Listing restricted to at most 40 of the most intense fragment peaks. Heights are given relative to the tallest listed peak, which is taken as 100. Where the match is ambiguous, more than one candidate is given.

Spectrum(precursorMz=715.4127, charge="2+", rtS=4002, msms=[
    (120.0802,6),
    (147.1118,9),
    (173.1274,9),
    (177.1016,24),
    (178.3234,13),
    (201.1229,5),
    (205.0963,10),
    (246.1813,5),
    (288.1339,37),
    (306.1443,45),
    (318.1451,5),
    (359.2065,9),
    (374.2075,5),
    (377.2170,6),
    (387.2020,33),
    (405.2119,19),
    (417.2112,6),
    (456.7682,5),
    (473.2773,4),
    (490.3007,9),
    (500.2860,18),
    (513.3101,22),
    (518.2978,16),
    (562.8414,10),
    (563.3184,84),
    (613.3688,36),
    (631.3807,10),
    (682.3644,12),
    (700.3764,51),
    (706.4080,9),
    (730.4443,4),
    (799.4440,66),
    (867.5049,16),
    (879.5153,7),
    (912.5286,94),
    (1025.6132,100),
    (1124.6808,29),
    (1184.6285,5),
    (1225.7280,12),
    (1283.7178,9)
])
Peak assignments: immonium F = 120.0802, y_1 = 147.1118, int. TV-CO = 173.1274, a_2 = 177.1016, int. TV = 201.1229, b_2 = 205.0963, y_2 = 246.1813, b_3-H2O = 288.1339, b_3 = 306.1443, int. PGY = 318.1451, a_4 = 377.2170, b_4-H2O = 387.2020, b_4 = 405.2119, int. PGYV = 417.2112, y_8++ = 456.7682, a_5 = 490.3007, b_5-H2O = 500.2860, y_9++ = 513.3101, b_5 = 518.2978, y_10++ = 562.8414, y_5 = 563.3184, y_11++ = 613.3688, b_6 = 631.3807, y_6 = 700.3764, prec-H2O++ = 706.4080, b_7 = 730.4443, y_7 = 799.4440, b_8 = 867.5049, y_8 = 912.5286, y_9 = 1025.6132, y_10 = 1124.6808, y_11 = 1225.7280, b_12 = 1283.7178
Best candidate: GFTVLLVHPGYVK [0.99]
Monoisotopic mass: 1428.8129 Da
Precursor error: -1.4 ppm
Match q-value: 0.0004
Order not shown by the fragments: G1-F2, P9-Y11

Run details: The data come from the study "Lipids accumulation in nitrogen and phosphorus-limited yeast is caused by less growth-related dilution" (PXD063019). The study's record names Yarrowia lipolytica and Rhodotorula toruloides. Experimental condition: strain: IFO0880; material: cells; method: label-free data-dependent acquisition, Orbitrap Fusion Lumos. The peptides result from digestion with trypsin. The experiment used HCD for fragmentation.